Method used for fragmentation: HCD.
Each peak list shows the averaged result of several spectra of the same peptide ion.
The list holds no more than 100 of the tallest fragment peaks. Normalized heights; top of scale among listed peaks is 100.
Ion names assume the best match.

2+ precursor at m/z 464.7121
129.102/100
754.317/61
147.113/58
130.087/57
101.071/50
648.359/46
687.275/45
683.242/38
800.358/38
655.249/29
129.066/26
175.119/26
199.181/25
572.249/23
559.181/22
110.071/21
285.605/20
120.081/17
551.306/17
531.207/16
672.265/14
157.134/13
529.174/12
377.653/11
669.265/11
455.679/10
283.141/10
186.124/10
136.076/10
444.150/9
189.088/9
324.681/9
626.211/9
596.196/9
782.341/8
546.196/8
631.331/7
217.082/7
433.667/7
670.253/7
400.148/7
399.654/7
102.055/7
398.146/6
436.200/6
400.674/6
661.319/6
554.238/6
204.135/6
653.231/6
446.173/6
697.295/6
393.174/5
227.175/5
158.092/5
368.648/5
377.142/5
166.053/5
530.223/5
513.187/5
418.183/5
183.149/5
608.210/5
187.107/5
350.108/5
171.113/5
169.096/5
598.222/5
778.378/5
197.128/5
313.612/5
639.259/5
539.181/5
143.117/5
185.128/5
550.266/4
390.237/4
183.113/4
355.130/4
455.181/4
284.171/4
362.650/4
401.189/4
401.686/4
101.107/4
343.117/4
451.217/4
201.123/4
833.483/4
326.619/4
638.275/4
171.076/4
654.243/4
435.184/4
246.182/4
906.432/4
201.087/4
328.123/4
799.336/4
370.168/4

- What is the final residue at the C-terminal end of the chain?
  Lysine [K].

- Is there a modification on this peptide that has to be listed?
  Yep: a sodium ion in place of a proton on D4 and carbamidomethylation on C5.

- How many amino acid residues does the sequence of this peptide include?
  A total of 9 residues.

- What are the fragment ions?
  [(129.102, "y1-18"), (147.113, "y1"), (130.087, "y1-17"), (101.071, "a2"), (687.275, "y6"), (683.242, "b7"), (800.358, "y7"), (655.249, "a7"), (129.066, "b2"), (669.265, "y6-18"), (670.253, "y6-17"), (436.200, "y8^2+"), (608.210, "b6-18"), (187.107, "y4-17^2+"), (550.266, "y5"), (390.237, "y4"), (101.107, "immonium K"), (246.182, "y2")]

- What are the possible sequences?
  1. GALDC[+57.0215]SGVK + a sodium ion in place of a proton (+21.982 Da) (site open) (0.99)

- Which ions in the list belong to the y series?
  y1, y2, y4, y5, y6, y7 and y8.

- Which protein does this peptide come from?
  Small ribosomal subunit protein uS12 (rpsL, P0A7S3), residues 100 to 108.

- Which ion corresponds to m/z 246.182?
  m/z 246.182 is assigned as y2, that is, the last 2 residues (VK), charge 1+.